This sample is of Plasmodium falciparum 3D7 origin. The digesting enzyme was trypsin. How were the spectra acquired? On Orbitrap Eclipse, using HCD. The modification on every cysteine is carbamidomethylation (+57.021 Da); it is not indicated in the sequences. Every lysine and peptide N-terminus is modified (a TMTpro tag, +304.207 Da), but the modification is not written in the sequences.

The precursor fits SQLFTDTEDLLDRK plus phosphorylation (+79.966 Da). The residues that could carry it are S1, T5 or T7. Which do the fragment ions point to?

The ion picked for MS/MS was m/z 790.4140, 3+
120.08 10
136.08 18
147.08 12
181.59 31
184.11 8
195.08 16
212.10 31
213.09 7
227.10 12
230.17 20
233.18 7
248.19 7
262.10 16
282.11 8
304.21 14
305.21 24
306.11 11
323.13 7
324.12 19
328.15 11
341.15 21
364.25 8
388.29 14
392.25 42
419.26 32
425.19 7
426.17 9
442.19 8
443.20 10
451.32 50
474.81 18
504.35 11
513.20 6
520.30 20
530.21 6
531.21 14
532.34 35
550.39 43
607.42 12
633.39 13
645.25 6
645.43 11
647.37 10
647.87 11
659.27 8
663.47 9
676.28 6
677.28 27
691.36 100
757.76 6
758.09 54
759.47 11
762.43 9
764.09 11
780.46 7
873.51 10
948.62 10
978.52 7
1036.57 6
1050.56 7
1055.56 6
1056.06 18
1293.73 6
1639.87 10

The site of modification is T5; the peptide is SQLFT[Phospho]DTEDLLDRK. y8++ at 647.37 and y8 at 1293.73: consistent with T5, not with T7. With the modification on T5 there is a fit to b1 at 392.25, b2 at 520.30 and b3 at 633.39; with it on S1 there is not.

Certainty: very high
Fragment assignments: 120.08 (immonium F); 304.21 (y2++); 305.21 (tag ion); 364.25 (a1); 392.25 (b1); 451.32 (y1); 474.81 (y5++); 520.30 (b2); 607.42 (y2); 633.39 (b3); 647.37 (y8++); 647.87 (y8++ isotope); 757.76 (precursor-H3PO4+++); 780.46 (b4); 948.62 (y5); 978.52 (b6-H3PO4); 1293.73 (y8)